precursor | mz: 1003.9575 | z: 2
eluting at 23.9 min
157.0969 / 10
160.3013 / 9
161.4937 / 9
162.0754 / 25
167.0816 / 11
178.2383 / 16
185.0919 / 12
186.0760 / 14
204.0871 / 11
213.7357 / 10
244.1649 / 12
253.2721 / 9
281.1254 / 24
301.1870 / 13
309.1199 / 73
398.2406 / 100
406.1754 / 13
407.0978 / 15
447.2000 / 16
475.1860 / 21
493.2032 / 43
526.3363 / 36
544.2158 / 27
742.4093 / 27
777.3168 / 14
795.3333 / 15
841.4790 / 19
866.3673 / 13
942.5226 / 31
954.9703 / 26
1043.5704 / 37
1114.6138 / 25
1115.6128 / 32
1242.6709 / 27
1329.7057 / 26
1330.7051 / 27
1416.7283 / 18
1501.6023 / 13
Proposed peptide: [Gln->pyro-Glu]-QAS[Phospho]GPSSSGAATTVSEKPGPK
Assignment confidence: 70%
Other contenders: [Gln->pyro-Glu]-QASGPS[Phospho]SSGAATTVSEKPGPK [30%]
Labelled peaks (top candidate): y2 +PK 244.1649 | y3 +G 301.1870 | y4 +P 398.2406 | y5 +K 526.3363 | y7 +SE 742.4093 | y8 +V 841.4790 | y9 +T 942.5226 | y10 +T 1043.5704 | y11 +A 1114.6138 | y13 +GA 1242.6709 | y14 +S 1329.7057 | y15 +S 1416.7283 | b4 407.0978 | b4-98 309.1199 | b5-98 406.1754 | b6-98 493.2032 | b10-98 795.3333 | b11-98 866.3673 | precursor-98(2+) 954.9703 | int(PS-28) 157.0969 | int(PS-18) 167.0816 | int(PS) 185.0919 | y11 M+1 1115.6128 | y14 M+1 1330.7051

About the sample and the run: Taxonomy: Mus musculus. Sample details: strain: C57; material: sensorimotor cortex homogenate; treatment: monomeric alpha-synuclein (control); time: 3 months post-injection; extract: phosphopeptide enrichment (PolyMAC). Digestion of the proteins employed trypsin. Which instrument and fragmentation? Orbitrap Fusion Lumos and HCD.